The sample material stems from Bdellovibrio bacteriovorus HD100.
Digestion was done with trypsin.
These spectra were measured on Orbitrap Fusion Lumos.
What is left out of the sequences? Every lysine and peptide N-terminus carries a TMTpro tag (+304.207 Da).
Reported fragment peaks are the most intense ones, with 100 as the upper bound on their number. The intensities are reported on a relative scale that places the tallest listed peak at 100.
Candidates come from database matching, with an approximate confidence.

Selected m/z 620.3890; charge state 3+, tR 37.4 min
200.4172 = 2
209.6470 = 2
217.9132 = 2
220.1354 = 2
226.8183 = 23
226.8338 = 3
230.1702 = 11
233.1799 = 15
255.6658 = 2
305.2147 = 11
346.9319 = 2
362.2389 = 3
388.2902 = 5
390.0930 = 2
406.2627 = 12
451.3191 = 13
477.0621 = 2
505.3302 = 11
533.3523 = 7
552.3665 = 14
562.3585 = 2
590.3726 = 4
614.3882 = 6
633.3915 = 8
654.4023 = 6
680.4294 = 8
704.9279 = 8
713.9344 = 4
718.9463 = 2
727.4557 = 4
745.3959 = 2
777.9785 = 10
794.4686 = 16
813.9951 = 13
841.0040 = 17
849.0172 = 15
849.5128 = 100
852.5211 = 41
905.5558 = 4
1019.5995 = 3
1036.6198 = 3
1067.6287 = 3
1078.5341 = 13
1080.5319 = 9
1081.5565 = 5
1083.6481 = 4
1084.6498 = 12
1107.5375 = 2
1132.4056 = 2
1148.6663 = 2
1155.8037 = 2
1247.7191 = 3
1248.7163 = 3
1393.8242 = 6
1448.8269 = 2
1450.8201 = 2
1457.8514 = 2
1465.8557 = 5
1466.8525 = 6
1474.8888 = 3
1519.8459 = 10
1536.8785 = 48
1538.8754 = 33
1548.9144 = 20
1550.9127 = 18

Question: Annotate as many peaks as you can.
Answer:
* 451.3191 = y(1) +K
* 552.3665 = y(2) +T
* 680.4294 = y(3) +Q
* 794.4686 = y(4) +N
* 727.4557 = y(7)++ +VQK
* 406.2627 = b(1) +T
* 505.3302 = b(2) +V
* 633.3915 = b(3) +Q
* 533.3523 = b(4)++ +K
* 590.3726 = b(5)++ +N
* 654.4023 = b(6)++ +Q
* 704.9279 = b(7)++ +T
* 718.9463 = y(7)-NH3++
* 614.3882 = prec-H2O+++
* 305.2147 = intact tag

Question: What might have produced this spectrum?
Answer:
* TVQKNQTK - near certain, 99%

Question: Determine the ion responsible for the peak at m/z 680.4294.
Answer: You are looking at y(3) at m/z 680.4294, which corresponds to the last 3 residues (QTK), charge 1+.

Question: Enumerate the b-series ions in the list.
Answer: b1, b2, b3, b4, b5, b6 and b7.

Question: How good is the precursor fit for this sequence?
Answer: The expected m/z is 620.3892, making the error -0.3 ppm.